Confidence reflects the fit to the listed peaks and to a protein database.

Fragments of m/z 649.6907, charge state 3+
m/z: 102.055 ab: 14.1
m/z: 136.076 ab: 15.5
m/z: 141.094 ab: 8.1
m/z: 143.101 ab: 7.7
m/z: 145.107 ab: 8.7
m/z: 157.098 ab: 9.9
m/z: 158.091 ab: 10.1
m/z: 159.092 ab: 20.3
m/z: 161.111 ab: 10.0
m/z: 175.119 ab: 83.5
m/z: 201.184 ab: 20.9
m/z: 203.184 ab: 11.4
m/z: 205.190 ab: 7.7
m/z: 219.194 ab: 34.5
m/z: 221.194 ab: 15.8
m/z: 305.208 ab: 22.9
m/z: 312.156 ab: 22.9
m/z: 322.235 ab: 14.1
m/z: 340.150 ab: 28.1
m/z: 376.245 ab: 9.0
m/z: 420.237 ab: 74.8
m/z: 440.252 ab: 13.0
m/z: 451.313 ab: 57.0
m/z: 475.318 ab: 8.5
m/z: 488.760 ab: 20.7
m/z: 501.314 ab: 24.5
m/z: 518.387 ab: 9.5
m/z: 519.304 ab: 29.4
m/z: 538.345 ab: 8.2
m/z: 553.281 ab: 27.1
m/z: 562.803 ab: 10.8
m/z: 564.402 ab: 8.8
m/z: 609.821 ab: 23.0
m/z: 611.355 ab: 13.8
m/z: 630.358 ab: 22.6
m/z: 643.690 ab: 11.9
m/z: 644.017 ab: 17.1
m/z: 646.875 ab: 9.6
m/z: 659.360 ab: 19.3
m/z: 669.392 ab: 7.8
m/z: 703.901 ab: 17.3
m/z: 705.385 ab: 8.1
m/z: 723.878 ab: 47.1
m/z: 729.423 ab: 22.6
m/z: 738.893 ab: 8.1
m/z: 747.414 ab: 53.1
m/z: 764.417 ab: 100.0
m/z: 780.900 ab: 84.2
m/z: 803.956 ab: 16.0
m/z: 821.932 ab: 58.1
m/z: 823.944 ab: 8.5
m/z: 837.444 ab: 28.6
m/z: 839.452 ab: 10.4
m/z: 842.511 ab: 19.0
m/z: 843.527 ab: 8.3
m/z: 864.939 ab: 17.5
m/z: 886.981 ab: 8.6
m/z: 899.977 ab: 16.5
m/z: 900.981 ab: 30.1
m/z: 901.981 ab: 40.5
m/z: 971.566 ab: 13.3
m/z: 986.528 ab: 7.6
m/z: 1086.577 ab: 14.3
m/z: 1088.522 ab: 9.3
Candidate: [iTRAQ8plex]-DVWRDELVENLVR (99%)
Modifications: an iTRAQ 8-plex tag on the N-terminus
Formula: C79[13C]7H139N24[15N]O26
Monoisotopic mass: 1946.0528 Da
Error: -1.3 ppm
Explained intensity: 51%
Bonds covered: 12 of 12
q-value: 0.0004
Organism: Phaeodactylum tricornutum
Measured neutral mass: 1946.050 Da
Fragment ions:
102.055,Imm-E
158.091,y1-17
159.092,Imm-W
175.119,y1
420.237,b1
488.760,b5^2+
501.314,y4
519.304,b2
553.281,b6^2+
609.821,b7^2+
630.358,y5
643.690,prec-18^3+
644.017,prec-17^3+
659.360,b8^2+
705.385,b3
723.878,b9^2+
729.423,y6
764.417,y12^2+
780.900,b10^2+
837.444,b11^2+
842.511,y7
886.981,b12^2+
1086.577,y9
1088.522,b6-17

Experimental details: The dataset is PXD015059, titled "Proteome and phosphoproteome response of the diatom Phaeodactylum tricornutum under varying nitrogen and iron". The sample comes from Phaeodactylum tricornutum. Recorded for this sample: material: cells. Digestion enzyme: trypsin. Instrument: LTQ Orbitrap Velos.